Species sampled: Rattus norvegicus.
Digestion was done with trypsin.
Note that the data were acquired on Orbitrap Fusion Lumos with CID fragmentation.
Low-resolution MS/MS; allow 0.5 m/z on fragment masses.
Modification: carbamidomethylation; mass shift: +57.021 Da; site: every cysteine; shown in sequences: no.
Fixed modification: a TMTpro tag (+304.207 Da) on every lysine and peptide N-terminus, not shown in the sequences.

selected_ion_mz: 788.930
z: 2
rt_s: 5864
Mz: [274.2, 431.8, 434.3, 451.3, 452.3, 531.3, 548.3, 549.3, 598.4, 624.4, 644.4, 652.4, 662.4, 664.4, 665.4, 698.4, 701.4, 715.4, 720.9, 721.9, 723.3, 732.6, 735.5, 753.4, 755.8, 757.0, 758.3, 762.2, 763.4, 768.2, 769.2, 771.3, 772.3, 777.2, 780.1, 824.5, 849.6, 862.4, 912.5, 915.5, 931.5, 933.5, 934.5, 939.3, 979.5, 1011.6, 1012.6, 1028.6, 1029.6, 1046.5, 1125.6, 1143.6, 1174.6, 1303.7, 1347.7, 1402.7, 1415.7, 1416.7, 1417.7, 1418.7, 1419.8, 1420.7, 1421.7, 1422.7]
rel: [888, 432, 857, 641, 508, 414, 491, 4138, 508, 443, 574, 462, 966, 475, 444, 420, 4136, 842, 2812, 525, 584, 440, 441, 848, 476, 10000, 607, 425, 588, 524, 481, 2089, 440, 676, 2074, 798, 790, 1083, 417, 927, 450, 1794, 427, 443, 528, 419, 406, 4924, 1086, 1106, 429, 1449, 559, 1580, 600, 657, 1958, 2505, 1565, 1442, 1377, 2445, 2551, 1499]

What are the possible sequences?
EDLEAALQEVR (99%)

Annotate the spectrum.
y2 (274.2); b1 (434.3); b2 (549.3); b3 (662.4); y6-NH3 (698.4); y6 (715.4); a4 (763.4); p-H2O++ (780.1); b5 (862.4); y8 (915.5); b6 (933.5); b6 isotope (934.5); y9-NH3 (1011.6); y9 (1028.6); y9 isotope (1029.6); b7 (1046.5); y10-H2O (1125.6); y10 (1143.6); b8 (1174.6); b9 (1303.7); b10 (1402.7)